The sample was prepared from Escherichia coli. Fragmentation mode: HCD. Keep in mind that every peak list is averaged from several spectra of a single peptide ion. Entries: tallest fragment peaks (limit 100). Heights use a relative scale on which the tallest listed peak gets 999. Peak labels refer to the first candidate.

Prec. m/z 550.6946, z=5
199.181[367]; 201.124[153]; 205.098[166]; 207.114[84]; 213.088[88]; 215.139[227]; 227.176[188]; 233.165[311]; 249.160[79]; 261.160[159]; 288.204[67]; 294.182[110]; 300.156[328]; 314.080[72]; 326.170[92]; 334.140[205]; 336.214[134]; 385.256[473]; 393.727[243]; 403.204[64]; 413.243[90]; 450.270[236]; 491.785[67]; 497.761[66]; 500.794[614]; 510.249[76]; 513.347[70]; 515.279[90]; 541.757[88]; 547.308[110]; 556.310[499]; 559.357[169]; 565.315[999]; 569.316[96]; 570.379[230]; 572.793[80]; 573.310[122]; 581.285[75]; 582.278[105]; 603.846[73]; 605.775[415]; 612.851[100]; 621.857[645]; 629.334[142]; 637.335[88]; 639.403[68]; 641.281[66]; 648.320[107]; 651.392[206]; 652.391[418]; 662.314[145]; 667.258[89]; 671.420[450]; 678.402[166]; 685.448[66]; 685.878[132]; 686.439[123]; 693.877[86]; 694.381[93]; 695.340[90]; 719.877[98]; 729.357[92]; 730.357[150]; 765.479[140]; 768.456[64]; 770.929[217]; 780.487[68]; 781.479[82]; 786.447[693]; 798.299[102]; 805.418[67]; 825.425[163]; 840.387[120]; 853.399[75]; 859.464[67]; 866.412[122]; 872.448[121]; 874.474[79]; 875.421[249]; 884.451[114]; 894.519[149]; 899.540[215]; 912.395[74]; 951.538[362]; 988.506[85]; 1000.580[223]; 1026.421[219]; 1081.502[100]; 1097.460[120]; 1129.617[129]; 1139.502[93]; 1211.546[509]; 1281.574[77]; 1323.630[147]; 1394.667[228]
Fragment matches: 288.204 (y2 +IR) | 385.256 (y3 +P) | 513.347 (y4 +K) | 570.379 (y5 +G) | 671.420 (y6 +T) | 336.214 (y6++) | 786.447 (y7 +D) | 393.727 (y7++) | 899.540 (y8 +L) | 450.270 (y8++) | 1000.580 (y9 +T) | 500.794 (y9++) | 1129.617 (y10 +E) | 565.315 (y10++) | 621.857 (y11++ +L) | 678.402 (y12++ +L) | 300.156 (b3 +LAD) | 413.243 (b4 +L) | 1081.502 (b10) | 605.775 (b11++ +E) | 1323.630 (b12 +L) | 662.314 (b12++) | 1394.667 (b13 +A) | 491.785 (y9-H2O++) | 556.310 (y10-H2O++) | 612.851 (y11-H2O++) | 199.181 (internal LL-CO) | 215.139 (internal TL) | 227.176 (internal LL)
Top candidate: LADLMEAHAEELALLETLDTGKPIR
Confidence: 99%
Also possible: -
Source protein: NADP/NAD-dependent aldehyde dehydrogenase PuuC (puuC, P23883)
Order not shown by the fragments: L1-D3, M5-E10, I24-R25